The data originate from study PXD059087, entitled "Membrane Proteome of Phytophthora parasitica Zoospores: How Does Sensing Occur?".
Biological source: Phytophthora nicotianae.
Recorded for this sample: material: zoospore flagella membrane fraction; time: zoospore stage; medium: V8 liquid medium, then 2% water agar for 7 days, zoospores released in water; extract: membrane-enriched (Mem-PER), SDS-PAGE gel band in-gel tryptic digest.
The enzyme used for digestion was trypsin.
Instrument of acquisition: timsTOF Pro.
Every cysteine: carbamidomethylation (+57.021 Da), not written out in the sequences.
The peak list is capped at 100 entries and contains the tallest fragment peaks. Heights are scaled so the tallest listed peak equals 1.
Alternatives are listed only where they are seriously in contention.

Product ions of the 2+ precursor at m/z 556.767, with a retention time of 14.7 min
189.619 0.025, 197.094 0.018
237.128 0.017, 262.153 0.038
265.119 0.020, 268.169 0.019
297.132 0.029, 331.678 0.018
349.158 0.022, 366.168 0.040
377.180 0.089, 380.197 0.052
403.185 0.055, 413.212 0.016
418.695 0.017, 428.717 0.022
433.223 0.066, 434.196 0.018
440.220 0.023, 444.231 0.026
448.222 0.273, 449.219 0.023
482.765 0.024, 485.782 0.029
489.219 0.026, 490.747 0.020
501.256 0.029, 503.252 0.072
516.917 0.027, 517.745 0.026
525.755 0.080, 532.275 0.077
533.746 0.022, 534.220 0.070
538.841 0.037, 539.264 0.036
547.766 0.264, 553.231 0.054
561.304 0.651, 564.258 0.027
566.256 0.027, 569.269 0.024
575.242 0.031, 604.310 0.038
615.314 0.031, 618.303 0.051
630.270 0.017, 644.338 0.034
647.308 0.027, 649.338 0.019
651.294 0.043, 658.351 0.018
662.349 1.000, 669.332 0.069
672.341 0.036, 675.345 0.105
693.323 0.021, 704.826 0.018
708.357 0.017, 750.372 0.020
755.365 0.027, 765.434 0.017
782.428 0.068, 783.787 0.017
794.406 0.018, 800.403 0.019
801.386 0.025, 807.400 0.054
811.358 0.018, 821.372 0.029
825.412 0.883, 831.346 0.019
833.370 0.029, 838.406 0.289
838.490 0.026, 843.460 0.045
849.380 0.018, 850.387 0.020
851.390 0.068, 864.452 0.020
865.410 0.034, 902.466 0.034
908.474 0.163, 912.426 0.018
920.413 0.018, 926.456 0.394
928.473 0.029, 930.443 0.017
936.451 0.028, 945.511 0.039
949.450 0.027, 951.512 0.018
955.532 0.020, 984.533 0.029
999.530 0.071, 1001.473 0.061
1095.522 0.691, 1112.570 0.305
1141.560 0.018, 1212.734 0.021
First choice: DATYTLADSR, 0.99
Intensity explained: 51%
Bond coverage: 7 of 9
Ion assignments: y6 662.349, y7 825.412, y5 561.304, y8 926.456, y4 448.222, parent-18^2+ 547.766, y3 377.180, b5-18 534.220, b8 851.390, y7-18 807.400, internal-TYT 366.168, y2 262.153, y6-18 644.338, b8-18 833.370, b6-18 647.308, internal-TY 265.119, y9-17^2+ 490.747, y6^2+ 331.678, b9-18 920.413, y7^2+ 413.212